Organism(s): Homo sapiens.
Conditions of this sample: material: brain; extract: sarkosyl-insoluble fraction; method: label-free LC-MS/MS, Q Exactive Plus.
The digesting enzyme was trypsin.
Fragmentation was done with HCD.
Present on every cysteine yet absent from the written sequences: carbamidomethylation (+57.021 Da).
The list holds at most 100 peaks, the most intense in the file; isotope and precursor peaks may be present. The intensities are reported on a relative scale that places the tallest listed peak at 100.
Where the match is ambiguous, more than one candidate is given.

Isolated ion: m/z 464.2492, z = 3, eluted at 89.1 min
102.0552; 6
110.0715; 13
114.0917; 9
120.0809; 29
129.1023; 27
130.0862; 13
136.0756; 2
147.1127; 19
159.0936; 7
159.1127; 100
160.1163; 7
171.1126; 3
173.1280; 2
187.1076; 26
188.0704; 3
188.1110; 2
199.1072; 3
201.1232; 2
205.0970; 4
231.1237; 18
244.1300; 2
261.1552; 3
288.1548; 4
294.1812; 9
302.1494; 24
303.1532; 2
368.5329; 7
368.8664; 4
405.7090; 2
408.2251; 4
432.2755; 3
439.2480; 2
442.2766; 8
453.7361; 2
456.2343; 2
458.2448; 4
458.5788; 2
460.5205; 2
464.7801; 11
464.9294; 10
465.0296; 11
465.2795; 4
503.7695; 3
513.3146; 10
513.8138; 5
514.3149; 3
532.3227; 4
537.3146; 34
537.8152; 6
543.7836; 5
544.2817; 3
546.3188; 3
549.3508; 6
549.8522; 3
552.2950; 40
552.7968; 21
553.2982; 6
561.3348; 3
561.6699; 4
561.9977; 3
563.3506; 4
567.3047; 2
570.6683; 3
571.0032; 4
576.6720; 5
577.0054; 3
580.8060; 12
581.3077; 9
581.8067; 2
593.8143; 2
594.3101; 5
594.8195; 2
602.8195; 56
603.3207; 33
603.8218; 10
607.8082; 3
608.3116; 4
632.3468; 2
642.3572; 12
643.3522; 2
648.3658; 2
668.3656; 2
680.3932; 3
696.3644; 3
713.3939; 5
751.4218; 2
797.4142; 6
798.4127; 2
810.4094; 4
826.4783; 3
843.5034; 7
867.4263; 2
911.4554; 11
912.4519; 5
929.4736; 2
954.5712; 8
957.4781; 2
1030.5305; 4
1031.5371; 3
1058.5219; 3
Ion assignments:
ion	m/z
y_1	147.1127
y_2	294.1812
y_3	408.2251
y_7(2+)	439.2480
y_8(2+)	503.7695
y_9(2+)	552.2950
y_9(3+)	368.5329
y_10(2+)	602.8195
b_2	187.1076
b_3	288.1548
y_1-H2O	129.1023
y_1-NH3	130.0862
y_9-NH3(2+)	543.7836
y_10-H2O(2+)	593.8143
y_10-NH3(2+)	594.3101
y_11-H2O(2+)	643.3522
a_2	159.1127
prec-H2O(3+)	458.2448
internal TP-CO	171.1126
internal VT-CO	173.1280
internal TP	199.1072
internal VT	201.1232
internal PERIAE	696.3644
imm(E)	102.0552
imm(F)	120.0809
a_2 isotope	160.1163
b_2 isotope	188.1110
y_9(3+) isotope	368.8664
prec-H2O(3+) isotope	458.5788
y_9-NH3(2+) isotope	544.2817
y_9(2+) isotope	552.7968
y_9(2+) 2nd isotope	553.2982
y_10(2+) isotope	603.3207
y_10(2+) 2nd isotope	603.8218
Interpretation: SVTPERIAENFK
Est. probability: 99%
Modifications: none
Precursor mass error: +0.4 ppm
Intensity explained: 56%
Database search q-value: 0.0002
Organism: Homo sapiens
Observed mass: 1389.726 Da
Order not shown by the fragments: S1-V2, R6-E9